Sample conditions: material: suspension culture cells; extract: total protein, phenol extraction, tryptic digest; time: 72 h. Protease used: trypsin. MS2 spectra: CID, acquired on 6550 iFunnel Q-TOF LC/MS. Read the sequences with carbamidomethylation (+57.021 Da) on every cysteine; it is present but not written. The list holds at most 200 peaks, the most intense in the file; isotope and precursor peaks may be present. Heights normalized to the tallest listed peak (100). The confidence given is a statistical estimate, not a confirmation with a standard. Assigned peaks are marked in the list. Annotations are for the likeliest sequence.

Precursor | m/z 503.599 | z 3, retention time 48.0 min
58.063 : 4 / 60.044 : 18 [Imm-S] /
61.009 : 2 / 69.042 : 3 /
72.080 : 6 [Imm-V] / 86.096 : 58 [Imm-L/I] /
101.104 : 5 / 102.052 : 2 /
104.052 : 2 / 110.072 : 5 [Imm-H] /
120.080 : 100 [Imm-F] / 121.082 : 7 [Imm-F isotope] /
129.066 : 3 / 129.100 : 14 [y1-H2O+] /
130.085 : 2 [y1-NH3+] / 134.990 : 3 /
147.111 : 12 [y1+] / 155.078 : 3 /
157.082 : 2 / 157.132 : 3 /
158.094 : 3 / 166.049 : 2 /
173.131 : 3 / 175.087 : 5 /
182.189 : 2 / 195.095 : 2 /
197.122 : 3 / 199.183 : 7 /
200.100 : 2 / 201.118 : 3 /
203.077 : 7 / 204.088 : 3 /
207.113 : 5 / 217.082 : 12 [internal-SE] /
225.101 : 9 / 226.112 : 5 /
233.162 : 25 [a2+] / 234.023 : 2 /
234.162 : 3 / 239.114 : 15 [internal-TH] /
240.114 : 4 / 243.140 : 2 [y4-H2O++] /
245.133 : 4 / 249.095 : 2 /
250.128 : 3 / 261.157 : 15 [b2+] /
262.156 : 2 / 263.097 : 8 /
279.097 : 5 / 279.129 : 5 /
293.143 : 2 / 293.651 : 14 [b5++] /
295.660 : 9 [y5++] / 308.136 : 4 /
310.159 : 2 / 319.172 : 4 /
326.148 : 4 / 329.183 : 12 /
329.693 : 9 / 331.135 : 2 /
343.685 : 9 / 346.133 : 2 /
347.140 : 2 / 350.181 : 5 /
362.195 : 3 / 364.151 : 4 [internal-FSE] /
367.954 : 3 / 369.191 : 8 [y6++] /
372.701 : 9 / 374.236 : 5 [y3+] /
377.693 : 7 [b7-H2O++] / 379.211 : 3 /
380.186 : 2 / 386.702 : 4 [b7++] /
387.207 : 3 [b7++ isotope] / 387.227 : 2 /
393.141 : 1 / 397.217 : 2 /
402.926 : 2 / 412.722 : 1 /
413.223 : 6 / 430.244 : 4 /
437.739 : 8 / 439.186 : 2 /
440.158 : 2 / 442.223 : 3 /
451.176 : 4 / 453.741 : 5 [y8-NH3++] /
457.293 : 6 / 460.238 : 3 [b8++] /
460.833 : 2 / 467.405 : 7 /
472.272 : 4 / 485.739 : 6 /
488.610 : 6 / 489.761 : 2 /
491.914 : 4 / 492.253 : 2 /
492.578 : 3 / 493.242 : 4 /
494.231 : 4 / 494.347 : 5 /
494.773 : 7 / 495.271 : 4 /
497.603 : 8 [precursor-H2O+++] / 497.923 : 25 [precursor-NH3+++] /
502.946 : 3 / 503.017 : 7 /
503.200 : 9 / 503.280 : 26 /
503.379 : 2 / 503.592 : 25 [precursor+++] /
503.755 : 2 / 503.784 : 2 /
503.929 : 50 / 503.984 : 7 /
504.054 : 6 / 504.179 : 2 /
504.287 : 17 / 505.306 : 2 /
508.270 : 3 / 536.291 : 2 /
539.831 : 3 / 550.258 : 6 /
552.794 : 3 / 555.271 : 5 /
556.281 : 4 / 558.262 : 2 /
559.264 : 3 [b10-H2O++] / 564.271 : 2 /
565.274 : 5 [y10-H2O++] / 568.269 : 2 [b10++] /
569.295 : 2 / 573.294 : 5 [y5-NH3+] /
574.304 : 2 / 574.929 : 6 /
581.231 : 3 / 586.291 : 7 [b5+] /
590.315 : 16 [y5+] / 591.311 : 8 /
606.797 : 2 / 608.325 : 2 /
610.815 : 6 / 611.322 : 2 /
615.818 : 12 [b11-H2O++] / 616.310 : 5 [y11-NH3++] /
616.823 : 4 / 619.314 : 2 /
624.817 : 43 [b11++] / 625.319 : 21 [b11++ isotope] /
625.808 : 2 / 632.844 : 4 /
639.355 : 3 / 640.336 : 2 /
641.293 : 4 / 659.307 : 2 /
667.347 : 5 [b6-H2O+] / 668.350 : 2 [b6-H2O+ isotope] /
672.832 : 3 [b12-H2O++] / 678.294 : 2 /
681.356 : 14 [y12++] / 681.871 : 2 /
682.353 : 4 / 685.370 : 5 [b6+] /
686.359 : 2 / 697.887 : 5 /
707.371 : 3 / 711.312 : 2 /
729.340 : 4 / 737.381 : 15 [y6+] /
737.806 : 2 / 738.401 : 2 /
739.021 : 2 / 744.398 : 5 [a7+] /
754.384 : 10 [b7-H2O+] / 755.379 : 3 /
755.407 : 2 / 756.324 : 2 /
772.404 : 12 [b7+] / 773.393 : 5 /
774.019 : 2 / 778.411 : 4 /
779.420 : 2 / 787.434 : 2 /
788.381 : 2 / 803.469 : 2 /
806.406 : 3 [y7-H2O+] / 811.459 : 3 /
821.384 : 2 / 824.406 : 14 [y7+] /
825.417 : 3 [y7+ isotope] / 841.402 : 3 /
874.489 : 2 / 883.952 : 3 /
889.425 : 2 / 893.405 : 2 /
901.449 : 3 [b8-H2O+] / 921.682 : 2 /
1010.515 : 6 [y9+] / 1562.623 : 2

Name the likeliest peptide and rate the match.
1) FITHSVSFSEINK - confident, 99%

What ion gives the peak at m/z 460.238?
m/z 460.238 is identified as b8++, representing the first 8 residues (FITHSVSF), charge 2+.

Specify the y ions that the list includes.
y1, y3, y5, y6, y7, y9 and y12.

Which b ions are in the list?
b2, b5, b6, b7, b8, b10 and b11.